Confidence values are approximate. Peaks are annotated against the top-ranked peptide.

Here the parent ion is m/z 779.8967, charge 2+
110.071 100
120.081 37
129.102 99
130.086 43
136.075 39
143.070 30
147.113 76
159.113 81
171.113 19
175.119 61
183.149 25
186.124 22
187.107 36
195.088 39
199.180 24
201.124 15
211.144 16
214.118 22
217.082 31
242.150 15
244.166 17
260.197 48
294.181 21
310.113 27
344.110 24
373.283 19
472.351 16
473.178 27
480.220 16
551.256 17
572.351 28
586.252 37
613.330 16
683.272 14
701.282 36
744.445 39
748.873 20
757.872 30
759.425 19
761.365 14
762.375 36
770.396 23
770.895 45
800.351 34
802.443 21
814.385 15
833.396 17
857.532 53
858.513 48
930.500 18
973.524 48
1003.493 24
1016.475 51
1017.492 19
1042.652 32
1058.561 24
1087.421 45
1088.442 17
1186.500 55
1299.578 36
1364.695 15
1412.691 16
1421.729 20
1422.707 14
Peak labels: 147.113 [y1 +K], 260.197 [y2 +L], 373.283 [y3 +L], 472.351 [y4 +V], 759.425 [y7 +GDD], 973.524 [y9 +DV], 1364.695 [y12 +DYL], 1421.729 [y13 +G], 195.088 [b2 +HG], 310.113 [b3 +D], 473.178 [b4 +Y], 586.252 [b5 +L], 701.282 [b6 +D], 800.351 [b7 +V], 1087.421 [b10 +GDD], 1186.500 [b11 +V], 1299.578 [b12 +L], 1412.691 [b13 +L], 129.102 [y1-H2O], 130.086 [y1-NH3], 683.272 [b6-H2O], 770.895 [p-H2O²⁺], 110.071 [immonium H], 136.075 [immonium Y]
Ranking:
* HGDYLDVGDDVLLK (99%)
Modifications: none; Elemental formula: C69H107N17O24; Mass error: +7.3 ppm; Share of listed intensity explained: 47%; Residues the ladder does not order: G8-D10

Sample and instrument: The peptides result from digestion with trypsin. The instrument was Orbitrap Fusion, and the fragmentation method was HCD.